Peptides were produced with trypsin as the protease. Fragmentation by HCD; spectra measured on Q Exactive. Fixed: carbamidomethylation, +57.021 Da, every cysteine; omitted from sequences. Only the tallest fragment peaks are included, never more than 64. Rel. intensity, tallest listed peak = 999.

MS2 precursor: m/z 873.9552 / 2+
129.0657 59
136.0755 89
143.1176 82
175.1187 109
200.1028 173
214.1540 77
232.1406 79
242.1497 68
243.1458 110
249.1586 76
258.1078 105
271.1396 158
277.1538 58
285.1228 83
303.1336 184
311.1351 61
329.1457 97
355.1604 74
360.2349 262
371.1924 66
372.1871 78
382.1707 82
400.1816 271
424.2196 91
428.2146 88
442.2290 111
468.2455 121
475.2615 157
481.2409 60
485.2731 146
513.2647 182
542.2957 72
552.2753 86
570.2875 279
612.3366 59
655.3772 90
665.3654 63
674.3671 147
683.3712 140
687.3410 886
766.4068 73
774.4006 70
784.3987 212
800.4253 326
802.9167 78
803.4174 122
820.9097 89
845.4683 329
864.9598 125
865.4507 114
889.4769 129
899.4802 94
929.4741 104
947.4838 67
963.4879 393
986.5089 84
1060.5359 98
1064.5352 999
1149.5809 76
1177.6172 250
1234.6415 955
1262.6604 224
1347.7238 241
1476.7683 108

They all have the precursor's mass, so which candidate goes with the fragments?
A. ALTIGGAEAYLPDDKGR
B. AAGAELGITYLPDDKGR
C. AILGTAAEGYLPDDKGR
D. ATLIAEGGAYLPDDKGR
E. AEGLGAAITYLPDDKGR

Option B: AAGAELGITYLPDDKGR.

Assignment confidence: firm
What each peak is:
1064.5352: y9+
1234.6415: y11+
687.3410: y6+
963.4879: y8+
800.4253: y7+
570.2875: b7+
400.1816: b5+
360.2349: y3+
1177.6172: y10+
1347.7238: y12+
513.2647: b6+
200.1028: b3+
271.1396: b4+
475.2615: y4+
674.3671: y12++
485.2731: a6+
683.3712: b8+
803.4174: y15++ isotope
243.1458: a4+
175.1187: y1+
1476.7683: y13+
258.1078: GAE internal
929.4741: b10-H2O+
329.1457: AGAE internal
655.3772: a8+
136.0755: Y immonium
552.2753: b7-H2O+
382.1707: b5-H2O+
232.1406: y2+
372.1871: a5+
802.9167: y15++
249.1586: YL-CO internal
766.4068: b9-H2O+
542.2957: a7+
774.4006: y14++
947.4838: b10+
371.1924: GAEL internal
665.3654: b8-H2O+
129.0657: AG internal
277.1538: YL internal